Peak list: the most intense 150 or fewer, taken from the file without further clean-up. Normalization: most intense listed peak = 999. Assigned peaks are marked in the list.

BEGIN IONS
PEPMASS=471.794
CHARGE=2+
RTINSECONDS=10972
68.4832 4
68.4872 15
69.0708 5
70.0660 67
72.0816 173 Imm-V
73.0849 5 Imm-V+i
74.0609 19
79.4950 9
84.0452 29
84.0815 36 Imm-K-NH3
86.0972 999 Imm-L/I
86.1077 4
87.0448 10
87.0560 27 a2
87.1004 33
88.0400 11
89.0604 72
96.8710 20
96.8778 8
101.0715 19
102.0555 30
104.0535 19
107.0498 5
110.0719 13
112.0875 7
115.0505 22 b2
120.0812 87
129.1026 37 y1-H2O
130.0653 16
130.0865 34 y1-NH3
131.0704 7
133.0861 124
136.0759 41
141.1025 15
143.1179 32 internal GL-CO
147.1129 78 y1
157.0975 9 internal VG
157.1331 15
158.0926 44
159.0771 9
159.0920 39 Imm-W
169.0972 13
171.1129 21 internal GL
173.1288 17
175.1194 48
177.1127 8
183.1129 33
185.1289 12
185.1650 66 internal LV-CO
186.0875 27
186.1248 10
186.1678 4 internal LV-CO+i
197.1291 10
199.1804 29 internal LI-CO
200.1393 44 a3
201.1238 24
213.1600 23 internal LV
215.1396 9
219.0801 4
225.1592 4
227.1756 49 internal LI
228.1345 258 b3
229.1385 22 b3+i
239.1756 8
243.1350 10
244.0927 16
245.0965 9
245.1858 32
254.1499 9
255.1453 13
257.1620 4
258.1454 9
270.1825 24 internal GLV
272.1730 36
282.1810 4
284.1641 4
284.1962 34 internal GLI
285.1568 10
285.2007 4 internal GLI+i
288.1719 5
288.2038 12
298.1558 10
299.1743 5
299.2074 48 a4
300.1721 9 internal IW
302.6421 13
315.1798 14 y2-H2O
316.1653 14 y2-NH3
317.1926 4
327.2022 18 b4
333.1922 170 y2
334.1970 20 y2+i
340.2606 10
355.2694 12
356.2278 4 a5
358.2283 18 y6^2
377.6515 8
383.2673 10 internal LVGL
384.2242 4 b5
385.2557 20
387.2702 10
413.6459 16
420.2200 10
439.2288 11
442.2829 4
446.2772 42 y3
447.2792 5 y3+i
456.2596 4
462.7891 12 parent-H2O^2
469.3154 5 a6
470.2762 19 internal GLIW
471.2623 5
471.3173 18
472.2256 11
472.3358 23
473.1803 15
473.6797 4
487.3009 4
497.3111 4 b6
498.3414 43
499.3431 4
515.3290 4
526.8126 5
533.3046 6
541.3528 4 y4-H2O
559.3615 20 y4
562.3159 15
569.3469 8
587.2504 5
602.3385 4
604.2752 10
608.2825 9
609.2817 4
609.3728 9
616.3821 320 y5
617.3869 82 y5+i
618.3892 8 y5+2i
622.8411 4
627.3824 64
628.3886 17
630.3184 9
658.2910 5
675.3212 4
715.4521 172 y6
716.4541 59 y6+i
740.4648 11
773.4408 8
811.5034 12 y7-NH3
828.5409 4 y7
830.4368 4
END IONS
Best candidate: GGLVGLIWK - 99%
Molecular formula: C46H75N11O10
Calculated monoisotopic mass: 941.5698 Da
Matched intensity: 66%
Backbone bonds with an ion: 7 of 8
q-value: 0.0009
Termini: one end was not made by the enzyme

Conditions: Experimental condition: organism: Synechococcus; treatment: cyanophage infection. Enzymatic digestion was performed using trypsin. The fragmentation method was HCD, and the measurements were made on Q Exactive.